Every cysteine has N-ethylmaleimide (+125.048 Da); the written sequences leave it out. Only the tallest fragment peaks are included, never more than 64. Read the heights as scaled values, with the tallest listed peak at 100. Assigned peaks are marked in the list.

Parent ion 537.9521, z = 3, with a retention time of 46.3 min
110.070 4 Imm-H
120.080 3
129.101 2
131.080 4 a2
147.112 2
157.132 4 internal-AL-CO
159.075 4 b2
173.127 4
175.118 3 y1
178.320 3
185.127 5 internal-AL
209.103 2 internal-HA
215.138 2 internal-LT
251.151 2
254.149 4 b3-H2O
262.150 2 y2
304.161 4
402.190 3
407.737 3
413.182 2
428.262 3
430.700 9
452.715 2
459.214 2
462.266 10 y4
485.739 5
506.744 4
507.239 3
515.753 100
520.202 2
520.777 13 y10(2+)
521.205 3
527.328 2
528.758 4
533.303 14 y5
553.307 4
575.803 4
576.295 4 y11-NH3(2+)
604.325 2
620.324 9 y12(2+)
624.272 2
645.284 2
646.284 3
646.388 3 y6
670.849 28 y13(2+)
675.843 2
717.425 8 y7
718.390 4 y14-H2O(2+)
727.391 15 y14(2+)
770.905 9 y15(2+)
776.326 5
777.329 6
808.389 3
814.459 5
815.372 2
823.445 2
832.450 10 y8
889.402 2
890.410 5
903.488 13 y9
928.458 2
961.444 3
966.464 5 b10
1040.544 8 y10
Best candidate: ASLTAQHADALASLSR
Confidence: 99%
PTMs: none
Molecular formula: C67H114N22O24
Precursor error: -2.0 ppm
Matched intensity: 46%
Bonds covered: 13 of 15
Measured neutral mass: 1610.834 Da

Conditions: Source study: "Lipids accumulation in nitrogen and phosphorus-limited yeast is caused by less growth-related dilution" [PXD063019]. The study covers Yarrowia lipolytica and Rhodotorula toruloides. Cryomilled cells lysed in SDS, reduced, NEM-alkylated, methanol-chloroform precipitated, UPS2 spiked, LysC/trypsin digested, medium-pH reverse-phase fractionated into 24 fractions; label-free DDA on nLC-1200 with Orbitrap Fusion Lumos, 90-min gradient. The sample: strain: IFO0880; material: cells; method: label-free data-dependent acquisition, Orbitrap Fusion Lumos. The enzyme used for digestion was trypsin. The experiment used HCD for fragmentation.